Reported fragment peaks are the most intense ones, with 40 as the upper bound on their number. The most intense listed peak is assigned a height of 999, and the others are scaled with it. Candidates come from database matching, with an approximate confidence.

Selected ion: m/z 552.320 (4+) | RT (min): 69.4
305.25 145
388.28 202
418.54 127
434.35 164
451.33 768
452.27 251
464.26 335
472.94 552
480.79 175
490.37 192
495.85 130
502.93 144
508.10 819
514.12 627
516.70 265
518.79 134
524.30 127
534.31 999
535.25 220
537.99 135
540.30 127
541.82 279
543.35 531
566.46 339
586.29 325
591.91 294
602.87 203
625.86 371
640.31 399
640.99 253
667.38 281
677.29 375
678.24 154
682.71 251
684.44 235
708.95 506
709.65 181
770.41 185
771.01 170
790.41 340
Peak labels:
451.33,y1
514.12,b10^3
472.94,y9^3
708.95,y9^2
640.31,y8^2
677.29,b3
790.41,b4
566.46,y2
464.26,b5^2
586.29,b12^3
667.38,y3
452.27,y1 M+1
770.41,b10^2
434.35,b1
678.24,b3 M+1
537.99,b6^2
What it could be:
1. [TMTpro]-EGWLHFRPLVTDK[TMTpro] (99%)
Theoretical neutral mass: 2205.2556 Da | Matched intensity: 47% | Bonds covered: 8 of 12 | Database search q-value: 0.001 | From protein: Rho GTPase-activating protein 21 (ARHGAP21, Q5T5U3) | Location: 935-947 | Organism: Homo sapiens | Observed mass: 2205.251 Da | Stretches of unproven order: G2-W3, R7-V10

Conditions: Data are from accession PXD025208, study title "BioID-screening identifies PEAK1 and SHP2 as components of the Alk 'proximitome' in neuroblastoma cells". organism=Homo sapiens. Experimental condition: strain: neuroblastoma cell line expressing inducible ALK-BirA*; material: cells; extract: streptavidin pull-down of biotinylated proteins. Digested with trypsin. Mass spectrometer: Orbitrap Fusion Lumos. Fragmentation method: CID. Fragment tolerance: 0.5 m/z.